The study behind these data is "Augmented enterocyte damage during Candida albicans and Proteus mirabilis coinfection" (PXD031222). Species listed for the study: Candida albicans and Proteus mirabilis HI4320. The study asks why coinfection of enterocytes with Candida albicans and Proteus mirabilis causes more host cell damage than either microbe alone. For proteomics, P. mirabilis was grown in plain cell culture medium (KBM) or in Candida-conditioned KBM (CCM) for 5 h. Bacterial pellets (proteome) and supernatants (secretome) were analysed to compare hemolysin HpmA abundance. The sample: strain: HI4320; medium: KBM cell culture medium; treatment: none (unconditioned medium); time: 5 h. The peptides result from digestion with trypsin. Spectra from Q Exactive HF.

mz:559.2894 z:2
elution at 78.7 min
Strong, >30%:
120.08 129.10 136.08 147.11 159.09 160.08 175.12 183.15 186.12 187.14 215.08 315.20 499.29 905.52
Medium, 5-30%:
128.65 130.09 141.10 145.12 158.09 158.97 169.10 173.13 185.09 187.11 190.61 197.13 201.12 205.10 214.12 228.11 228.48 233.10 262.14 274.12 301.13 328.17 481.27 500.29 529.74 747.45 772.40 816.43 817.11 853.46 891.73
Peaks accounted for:
- 129.10: y1-18
- 130.09: y1-17
- 147.11: y1
- 159.09: W immonium
- 201.12: y2-17
- 205.10: a2
- 215.08: b2-18
- 233.10: b2
- 315.20: y3
- 328.17: b3-18
- 481.27: y5-18
- 499.29: y5
- 772.40: y7
Proposed sequence: MTLSWPSPAK [99%]
Modifications: none; Elemental formula: C51H80N12O14S; Calculated mass: 1116.5638 Da; Cleavages seen: 5 of 9; Protein match: 4-diphosphocytidyl-2-C-methyl-D-erythritol kinase (ispE, B4EVR4); Protein's organism: Proteus mirabilis